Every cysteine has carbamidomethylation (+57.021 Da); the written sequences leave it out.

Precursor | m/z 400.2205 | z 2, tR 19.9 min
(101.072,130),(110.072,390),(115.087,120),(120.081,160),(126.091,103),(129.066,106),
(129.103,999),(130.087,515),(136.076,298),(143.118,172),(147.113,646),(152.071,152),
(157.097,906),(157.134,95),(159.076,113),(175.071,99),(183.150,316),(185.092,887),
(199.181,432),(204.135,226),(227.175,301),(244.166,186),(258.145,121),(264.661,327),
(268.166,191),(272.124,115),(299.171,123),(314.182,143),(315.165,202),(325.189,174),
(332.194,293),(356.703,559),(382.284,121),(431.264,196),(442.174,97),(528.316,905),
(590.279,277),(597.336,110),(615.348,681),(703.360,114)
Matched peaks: 147.11 y1 +K; 204.14 y2 +G; 332.19 y3 +Q; 431.26 y4 +V; 528.32 y5 +P; 264.66 y5^2; 615.35 y6 +S; 356.70 y7^2 +P; 185.09 b2 +SP; 272.12 b3 +S; 129.10 y1-H2O; 130.09 y1-NH3; 314.18 y3-H2O; 315.17 y3-NH3; 597.34 y6-H2O; 299.17 y6-H2O^2; 157.10 a2; 325.19 int(PVQ); 101.07 imm(Q)
Top hit: SPSPVQGK
Match confidence: 99%
Chemical formula: C34H58N10O12; Precursor mass error: +3.6 ppm; Backbone bonds with an ion: 7 of 7; Taxon: Homo sapiens; Precursor neutral mass: 798.426 Da; Stretches of unproven order: none

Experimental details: Sample organism: Homo sapiens. Recorded for this sample: material: colorectal tissue, microdissected cells (FFPE); clinical group: cancer. The peptides result from digestion with trypsin. Precursors were fragmented using HCD.